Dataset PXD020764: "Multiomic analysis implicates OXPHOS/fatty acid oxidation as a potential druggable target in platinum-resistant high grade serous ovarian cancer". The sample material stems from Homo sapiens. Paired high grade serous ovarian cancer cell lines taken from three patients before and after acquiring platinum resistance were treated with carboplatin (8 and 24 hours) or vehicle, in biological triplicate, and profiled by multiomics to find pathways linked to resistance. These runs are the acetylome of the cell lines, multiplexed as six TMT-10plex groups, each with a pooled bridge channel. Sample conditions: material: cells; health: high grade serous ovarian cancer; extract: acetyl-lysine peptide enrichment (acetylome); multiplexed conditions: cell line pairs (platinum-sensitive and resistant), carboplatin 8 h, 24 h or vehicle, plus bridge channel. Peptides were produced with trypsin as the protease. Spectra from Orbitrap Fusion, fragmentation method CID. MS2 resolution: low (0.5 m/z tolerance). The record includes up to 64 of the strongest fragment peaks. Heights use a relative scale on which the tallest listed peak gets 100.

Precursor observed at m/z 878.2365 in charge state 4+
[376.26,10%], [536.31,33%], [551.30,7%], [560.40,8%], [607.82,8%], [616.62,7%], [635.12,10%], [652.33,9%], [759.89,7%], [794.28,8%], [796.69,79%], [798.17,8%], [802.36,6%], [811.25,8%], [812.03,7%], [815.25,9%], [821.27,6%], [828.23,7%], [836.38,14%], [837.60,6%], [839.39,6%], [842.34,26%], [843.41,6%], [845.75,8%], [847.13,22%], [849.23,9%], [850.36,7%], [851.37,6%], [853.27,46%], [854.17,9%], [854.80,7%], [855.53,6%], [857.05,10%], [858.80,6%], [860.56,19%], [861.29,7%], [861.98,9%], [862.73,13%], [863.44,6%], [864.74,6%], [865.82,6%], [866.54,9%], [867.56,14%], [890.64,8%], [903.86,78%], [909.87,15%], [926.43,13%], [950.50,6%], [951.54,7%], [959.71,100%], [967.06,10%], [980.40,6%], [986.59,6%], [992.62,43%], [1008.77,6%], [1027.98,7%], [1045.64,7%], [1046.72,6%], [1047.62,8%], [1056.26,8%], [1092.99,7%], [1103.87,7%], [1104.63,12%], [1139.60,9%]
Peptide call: [TMT6plex]-FLDGNELTLADC[Carbamidomethyl]NLLPK[Acetyl]LHIVQVVC[Carbamidomethyl]K[TMT6plex] (firm, 99%)
Calculated monoisotopic mass: 3508.9192 Da
Share of listed intensity explained: 43%
Bond coverage: 10 of 25
Protein: Chloride intracellular channel protein 1 (CLIC1, O00299)
Position in protein: 167-192
Order not fixed by the main ion series: F1-T8, A10-C12, P16-V21
Peak assignments: y1 376.26; y2 536.31; b8++ 560.40; y11++ 796.69; b13++ 847.13; y12++ 853.27; y5 862.73; b14++ 903.86; y13++ 909.87; b22+++ 926.43; y14++ 967.06; b24+++ 992.62; y17++ 1139.60